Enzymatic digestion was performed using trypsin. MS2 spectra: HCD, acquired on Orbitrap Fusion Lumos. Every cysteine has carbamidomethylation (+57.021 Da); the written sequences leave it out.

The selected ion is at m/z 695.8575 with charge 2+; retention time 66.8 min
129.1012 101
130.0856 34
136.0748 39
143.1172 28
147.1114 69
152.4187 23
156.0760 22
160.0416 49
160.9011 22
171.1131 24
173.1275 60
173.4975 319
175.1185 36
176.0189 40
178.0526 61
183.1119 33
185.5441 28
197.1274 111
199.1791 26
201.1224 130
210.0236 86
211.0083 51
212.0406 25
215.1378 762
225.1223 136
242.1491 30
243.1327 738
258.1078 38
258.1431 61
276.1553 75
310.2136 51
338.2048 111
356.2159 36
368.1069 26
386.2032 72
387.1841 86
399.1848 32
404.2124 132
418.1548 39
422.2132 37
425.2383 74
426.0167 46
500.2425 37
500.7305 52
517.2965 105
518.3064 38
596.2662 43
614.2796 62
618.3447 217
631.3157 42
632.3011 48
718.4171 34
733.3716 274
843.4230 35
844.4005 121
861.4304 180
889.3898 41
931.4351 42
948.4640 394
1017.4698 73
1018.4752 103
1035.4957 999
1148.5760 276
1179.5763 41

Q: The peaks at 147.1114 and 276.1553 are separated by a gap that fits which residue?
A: The separation is 129.0439, consistent with glutamate (E) at residue mass 129.0426.

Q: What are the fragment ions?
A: 1035.4957 y9; 215.1378 a2; 243.1327 b2; 948.4640 y8; 1148.5760 y10; 733.3716 y6; 618.3447 y5; 861.4304 y7; 225.1223 b2-H2O; 404.2124 y3; 201.1224 int(IS); 844.4005 y7-NH3; 338.2048 b3-H2O; 517.2965 y4; 1018.4752 y9-NH3; 129.1012 y1-H2O; 387.1841 y3-NH3; 276.1553 y2; 425.2383 b4-H2O; 386.2032 y3-H2O; 147.1114 y1; 258.1431 y2-H2O; 173.1275 int(IS-CO); 931.4351 y8-NH3; 418.1548 int(SSQD); 258.1078 int(QE); 422.2132 y7-H2O^2+; 356.2159 b3; 843.4230 y7-H2O; 130.0856 y1-NH3; 183.1119 int(IS-H2O); 242.1491 int(LQ)

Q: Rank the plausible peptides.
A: {"ELISSQDTLQEK": 0.99}

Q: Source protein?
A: B-cell differentiation antigen CD72 (Cd72, P21855), residues 163 to 174.

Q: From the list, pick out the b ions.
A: b2 and b3.